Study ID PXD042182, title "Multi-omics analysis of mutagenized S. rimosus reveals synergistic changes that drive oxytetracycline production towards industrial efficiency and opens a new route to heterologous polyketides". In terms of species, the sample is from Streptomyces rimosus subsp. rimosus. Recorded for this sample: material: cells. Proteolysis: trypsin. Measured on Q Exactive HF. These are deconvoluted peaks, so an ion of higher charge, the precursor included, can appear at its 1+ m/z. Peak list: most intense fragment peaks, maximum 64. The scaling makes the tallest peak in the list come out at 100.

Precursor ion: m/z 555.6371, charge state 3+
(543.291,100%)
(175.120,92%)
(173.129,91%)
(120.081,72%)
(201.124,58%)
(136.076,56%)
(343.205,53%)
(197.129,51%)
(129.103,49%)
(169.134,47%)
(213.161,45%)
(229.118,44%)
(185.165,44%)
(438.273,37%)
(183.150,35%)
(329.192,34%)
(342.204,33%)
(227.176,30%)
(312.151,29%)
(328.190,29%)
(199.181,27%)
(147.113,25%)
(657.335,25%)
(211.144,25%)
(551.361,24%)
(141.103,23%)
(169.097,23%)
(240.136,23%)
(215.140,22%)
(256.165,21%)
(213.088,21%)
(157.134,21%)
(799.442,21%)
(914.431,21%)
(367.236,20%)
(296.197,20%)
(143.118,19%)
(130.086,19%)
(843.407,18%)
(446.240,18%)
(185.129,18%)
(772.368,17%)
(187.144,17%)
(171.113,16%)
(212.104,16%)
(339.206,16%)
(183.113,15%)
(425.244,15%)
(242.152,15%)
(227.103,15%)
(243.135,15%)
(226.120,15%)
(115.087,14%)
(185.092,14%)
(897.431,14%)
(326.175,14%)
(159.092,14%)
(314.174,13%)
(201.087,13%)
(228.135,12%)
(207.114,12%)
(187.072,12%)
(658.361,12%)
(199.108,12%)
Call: SLPVVAALAADNPAAER [very strong, 99%]
Formula: C72H121N21O24
Calculated monoisotopic mass: 1663.8893 Da
Explained intensity: 34%
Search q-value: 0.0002
Protein: (2E,6E)-farnesyl diphosphate synthase (SRIMR7_05800, A0ABY3YV57)
Protein's organism: Streptomyces rimosus
Measured neutral mass: 1663.889 Da
Residues the ladder does not order: S1-L2, P3-L8, A14-E16
Assigned peaks: 175.12 y1, 446.24 y4, 543.29 y5, 657.34 y6, 772.37 y7, 843.41 y8, 914.43 y9, 201.12 b2, 183.11 b2-H2O, 173.13 a2, 240.14 int. PAA, 242.15 int. VAA, 256.17 int. AAL, 296.20 int. PVV, 367.24 int. PVVA, 438.27 int. PVVAA, 551.36 int. PVVAAL